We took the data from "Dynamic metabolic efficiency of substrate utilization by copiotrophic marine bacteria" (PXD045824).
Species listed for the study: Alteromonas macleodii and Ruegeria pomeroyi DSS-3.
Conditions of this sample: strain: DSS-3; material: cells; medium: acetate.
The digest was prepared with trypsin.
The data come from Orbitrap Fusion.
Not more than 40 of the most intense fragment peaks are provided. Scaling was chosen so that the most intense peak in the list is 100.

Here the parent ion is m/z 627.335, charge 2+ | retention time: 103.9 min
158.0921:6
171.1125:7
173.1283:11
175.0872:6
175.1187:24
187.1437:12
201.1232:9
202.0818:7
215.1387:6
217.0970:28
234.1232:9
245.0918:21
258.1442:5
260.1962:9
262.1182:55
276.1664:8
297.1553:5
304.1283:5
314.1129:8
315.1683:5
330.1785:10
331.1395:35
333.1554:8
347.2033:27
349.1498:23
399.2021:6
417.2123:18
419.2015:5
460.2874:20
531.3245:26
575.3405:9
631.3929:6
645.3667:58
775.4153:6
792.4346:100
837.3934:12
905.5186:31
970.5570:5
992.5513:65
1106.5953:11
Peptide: FNSLFNAIATR
Confidence: 99%
Molecular formula: C57H88N16O16; Calculated mass: 1252.6564 Da; Share of listed intensity explained: 80%; Organism: Ruegeria pomeroyi; Observed mass: 1252.655 Da
Ions assigned:
792.43,y7
992.55,y9
645.37,y6
262.12,b2
331.14,b3-H2O
905.52,y8
347.20,y3
531.32,y5
175.12,y1
349.15,b3
245.09,b2-NH3
460.29,y4
173.13,int SL-CO
1106.60,y10
330.18,y3-NH3
201.12,int SL
234.12,a2
333.16,int FNA
276.17,y2
202.08,int NS
775.42,y7-NH3
158.09,y1-NH3
315.17,int NSL
297.16,int NSL-H2O